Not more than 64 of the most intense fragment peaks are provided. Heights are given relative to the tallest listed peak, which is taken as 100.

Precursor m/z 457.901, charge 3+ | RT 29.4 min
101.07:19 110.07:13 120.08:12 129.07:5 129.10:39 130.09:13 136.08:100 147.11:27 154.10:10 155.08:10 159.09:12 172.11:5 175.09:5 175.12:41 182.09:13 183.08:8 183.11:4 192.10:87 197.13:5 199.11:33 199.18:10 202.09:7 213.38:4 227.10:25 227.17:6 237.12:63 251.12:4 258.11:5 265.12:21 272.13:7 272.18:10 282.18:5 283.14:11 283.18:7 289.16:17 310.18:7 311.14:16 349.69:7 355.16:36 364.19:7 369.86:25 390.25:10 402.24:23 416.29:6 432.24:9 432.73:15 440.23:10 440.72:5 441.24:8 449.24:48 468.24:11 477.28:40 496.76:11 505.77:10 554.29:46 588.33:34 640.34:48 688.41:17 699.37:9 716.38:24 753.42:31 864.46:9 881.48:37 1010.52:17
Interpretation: YTPEQLYSSKR 0.99
Modified residues: none
Monoisotopic mass: 1370.6830 Da
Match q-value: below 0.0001
Observed mass: 1370.681 Da
Annotation:
101.07:19[imm Q] 110.07:13[unassigned] 120.08:12[unassigned] 129.07:5[unassigned] 129.10:39[unassigned] 130.09:13[unassigned] 136.08:100[imm Y] 147.11:27[unassigned] 154.10:10[unassigned] 155.08:10[unassigned] 159.09:12[unassigned] 172.11:5[unassigned] 175.09:5[unassigned] 175.12:41[y1] 182.09:13[unassigned] 183.08:8[unassigned] 183.11:4[unassigned] 192.10:87[unassigned] 197.13:5[unassigned] 199.11:33[int(TP)] 199.18:10[unassigned] 202.09:7[unassigned] 213.38:4[unassigned] 227.10:25[int(PE)] 227.17:6[unassigned] 237.12:63[a2] 251.12:4[unassigned] 258.11:5[int(EQ)] 265.12:21[b2] 272.13:7[unassigned] 272.18:10[unassigned] 282.18:5[unassigned] 283.14:11[unassigned] 283.18:7[unassigned] 289.16:17[unassigned] 310.18:7[unassigned] 311.14:16[unassigned] 349.69:7[unassigned] 355.16:36[int(PEQ)] 364.19:7[unassigned] 369.86:25[y9^3+] 390.25:10[y3] 402.24:23[unassigned] 416.29:6[unassigned] 432.24:9[y7-18^2+] 432.73:15[y7-17^2+] 440.23:10[unassigned] 440.72:5[unassigned] 441.24:8[y7^2+] 449.24:48[unassigned] 468.24:11[int(PEQL)] 477.28:40[y4] 496.76:11[y8-18^2+] 505.77:10[y8^2+] 554.29:46[y9^2+] 588.33:34[unassigned] 640.34:48[y5] 688.41:17[unassigned] 699.37:9[unassigned] 716.38:24[unassigned] 753.42:31[y6] 864.46:9[y7-17] 881.48:37[y7] 1010.52:17[y8]

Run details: organism=Maribacter sp. MAR_2009_72. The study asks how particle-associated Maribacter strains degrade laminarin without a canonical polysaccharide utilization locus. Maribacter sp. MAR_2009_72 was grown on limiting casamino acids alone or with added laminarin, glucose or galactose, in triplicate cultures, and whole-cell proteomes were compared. Sample details: strain: MAR_2009_72 (DSM 29384); material: cells; medium: HaHa_100V with 0.3 g/L casamino acids; treatment: galactose; dose: 2 g/L; time: harvest at OD600 0.25. Proteolysis: trypsin. The peptide ions were fragmented by HCD; the mass spectrometer was Q Exactive HF.